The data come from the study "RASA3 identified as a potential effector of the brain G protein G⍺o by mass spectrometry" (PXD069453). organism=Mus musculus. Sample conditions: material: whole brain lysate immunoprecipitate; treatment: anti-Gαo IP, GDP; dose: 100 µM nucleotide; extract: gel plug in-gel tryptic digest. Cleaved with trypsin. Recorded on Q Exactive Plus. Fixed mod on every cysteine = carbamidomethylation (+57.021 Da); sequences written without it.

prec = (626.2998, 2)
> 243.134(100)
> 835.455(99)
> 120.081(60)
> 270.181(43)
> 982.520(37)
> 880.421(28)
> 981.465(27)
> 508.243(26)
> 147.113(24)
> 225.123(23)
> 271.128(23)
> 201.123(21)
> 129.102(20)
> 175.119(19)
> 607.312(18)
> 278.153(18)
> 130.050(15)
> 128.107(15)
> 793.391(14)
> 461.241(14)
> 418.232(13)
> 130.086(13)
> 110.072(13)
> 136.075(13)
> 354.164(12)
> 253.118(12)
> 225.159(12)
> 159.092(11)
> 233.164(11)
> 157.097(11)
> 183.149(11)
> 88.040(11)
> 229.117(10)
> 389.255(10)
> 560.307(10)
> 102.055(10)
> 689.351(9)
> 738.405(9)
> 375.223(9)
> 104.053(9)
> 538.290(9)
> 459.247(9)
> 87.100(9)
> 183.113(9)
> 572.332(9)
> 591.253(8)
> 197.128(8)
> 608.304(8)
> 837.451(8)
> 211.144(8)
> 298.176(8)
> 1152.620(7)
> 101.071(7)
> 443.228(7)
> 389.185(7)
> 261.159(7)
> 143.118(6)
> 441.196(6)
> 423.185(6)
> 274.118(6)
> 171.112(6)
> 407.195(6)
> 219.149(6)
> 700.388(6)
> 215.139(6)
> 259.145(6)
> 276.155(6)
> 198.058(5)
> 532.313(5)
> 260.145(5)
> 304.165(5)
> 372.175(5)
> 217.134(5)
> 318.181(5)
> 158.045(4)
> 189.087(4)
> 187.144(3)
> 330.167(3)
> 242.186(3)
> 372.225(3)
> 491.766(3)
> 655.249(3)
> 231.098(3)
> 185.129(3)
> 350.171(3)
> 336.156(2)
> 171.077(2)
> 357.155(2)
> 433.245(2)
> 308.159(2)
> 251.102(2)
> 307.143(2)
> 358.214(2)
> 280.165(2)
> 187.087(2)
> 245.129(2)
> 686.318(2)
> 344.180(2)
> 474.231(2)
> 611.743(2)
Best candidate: [Acetyl]-DLTSWVTEMK 0.85
Mods: acetylation on the N-terminus
Precursor mass error: -0.2 ppm
Share of listed intensity explained: 37%
From protein: Spectrin alpha chain, non-erythrocytic 1 (Sptan1, P16546)
Residues: 372-381
Taxon: Mus musculus
Measured neutral mass: 1250.585 Da
Residues whose order the peaks leave open: none
Peak annotations: 243.134 a2, 880.421 y7, 981.465 y8, 508.243 y4, 147.113 y1, 271.128 b2, 129.102 y1-H2O, 607.312 y5, 278.153 y2, 130.050 a1, 793.391 y6, 130.086 y1-NH3, 354.164 b3-H2O, 253.118 b2-H2O, 159.092 imm(W), 88.040 imm(D), 102.055 imm(E), 104.053 imm(M), 389.185 y3-H2O, 441.196 b4-H2O, 407.195 y3, 260.145 y2-H2O, 372.175 b3, 158.045 b1, 330.167 int VTE, 344.180 a3, 474.231 int TSWV